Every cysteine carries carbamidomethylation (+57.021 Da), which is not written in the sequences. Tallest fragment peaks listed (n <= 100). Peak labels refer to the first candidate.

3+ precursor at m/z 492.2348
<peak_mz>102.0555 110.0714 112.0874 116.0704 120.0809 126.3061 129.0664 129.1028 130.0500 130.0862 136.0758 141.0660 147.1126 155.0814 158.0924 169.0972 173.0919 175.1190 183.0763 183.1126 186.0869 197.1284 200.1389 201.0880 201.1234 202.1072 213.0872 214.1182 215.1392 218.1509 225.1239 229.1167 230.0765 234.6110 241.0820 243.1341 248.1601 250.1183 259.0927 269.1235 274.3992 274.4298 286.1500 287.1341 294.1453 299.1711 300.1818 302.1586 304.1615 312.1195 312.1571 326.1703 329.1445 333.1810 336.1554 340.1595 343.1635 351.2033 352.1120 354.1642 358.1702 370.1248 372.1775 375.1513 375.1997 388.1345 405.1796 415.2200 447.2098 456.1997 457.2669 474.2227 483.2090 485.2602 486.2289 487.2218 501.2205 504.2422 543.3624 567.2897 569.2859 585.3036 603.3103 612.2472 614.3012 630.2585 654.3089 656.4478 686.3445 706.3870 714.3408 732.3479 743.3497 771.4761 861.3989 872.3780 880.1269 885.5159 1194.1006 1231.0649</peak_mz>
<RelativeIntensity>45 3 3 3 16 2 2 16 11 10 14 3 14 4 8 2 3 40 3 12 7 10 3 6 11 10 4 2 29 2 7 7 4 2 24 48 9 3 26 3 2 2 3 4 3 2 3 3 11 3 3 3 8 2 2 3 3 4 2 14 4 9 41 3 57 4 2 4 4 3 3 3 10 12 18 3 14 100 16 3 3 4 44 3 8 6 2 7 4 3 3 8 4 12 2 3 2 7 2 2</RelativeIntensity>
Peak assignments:
504.2422: y4
375.1997: y3
243.1341: b2
102.0555: immonium E
603.3103: y5
372.1775: b3
175.1190: y1
215.1392: a2
259.0927: int EE
241.0820: int EE-H2O
486.2289: p-H2O+++
501.2205: int EELE
354.1642: b3-H2O
485.2602: b4
304.1615: y2
201.1234: int EV-CO
370.1248: int EEE-H2O
158.0924: y1-NH3
732.3479: y6
614.3012: b5
225.1239: b2-H2O
229.1167: int EV
201.0880: int EA
743.3497: b6
388.1345: int EEE
287.1341: y2-NH3
585.3036: y5-H2O
358.1702: y3-NH3
714.3408: y6-H2O
183.0763: int EA-H2O
173.0919: int EA-CO
302.1586: y5++
286.1500: y2-H2O
112.0874: immonium R-NH3
457.2669: a4
861.3989: y7
Candidate sequences:
- IEELEEEVEAER [firm, 99%]
Chemical formula: C61H99N15O27
Monoisotopic mass: 1473.6835 Da
Error: -0.6 ppm
Intensity explained: 66%
Bond coverage: 10 of 11
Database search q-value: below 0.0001
Precursor neutral mass: 1473.683 Da

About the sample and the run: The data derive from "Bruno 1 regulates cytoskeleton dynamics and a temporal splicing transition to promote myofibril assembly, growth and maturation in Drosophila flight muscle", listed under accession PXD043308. Species sampled: Drosophila melanogaster. Proteins were subjected to digestion with trypsin. The mass spectrometer used was Q Exactive HF, with HCD as the fragmentation method.